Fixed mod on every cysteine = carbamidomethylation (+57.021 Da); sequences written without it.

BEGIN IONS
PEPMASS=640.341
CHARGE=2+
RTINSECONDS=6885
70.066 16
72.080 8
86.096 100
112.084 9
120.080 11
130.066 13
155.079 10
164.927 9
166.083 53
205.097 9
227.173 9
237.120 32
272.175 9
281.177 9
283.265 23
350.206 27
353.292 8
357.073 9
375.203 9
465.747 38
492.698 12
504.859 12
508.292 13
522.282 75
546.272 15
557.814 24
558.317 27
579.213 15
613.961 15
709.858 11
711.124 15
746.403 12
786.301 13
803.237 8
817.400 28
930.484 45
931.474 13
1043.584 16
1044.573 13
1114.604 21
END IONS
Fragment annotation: nothing assigned
ID: none found

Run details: The sample is from Haloferax mediterranei ATCC 33500. Protease: trypsin. Fragmentation | CID.